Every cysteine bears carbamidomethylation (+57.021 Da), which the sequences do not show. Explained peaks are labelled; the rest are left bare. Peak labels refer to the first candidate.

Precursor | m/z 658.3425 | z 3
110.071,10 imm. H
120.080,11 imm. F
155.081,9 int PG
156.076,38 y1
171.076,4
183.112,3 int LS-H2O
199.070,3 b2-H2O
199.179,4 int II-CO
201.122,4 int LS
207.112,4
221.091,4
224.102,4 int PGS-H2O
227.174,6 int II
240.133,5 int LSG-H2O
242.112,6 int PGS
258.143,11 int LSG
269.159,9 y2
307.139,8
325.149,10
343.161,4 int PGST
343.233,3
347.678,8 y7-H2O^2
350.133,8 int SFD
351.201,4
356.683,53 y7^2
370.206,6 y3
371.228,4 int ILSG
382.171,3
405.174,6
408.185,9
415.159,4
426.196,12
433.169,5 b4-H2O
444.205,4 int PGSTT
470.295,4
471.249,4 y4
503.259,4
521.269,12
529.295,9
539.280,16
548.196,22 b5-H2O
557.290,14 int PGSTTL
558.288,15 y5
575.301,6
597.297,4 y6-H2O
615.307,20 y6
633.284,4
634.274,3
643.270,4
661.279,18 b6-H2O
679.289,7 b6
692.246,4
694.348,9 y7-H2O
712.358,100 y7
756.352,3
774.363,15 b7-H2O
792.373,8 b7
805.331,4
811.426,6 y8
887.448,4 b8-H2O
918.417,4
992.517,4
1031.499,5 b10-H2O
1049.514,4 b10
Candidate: ESSFDIILSGLVPGSTTLH - 0.99
PTMs: none | Monoisotopic mass: 1972.0153 Da | Mass error: -4.9 ppm | Matched intensity: 76% | Protein: Anamorsin (CIAPIN1, Q6FI81) | Taxon: Homo sapiens | Measured neutral mass: 1972.006 Da

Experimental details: Taxon: Homo sapiens. Which fragmentation method? HCD.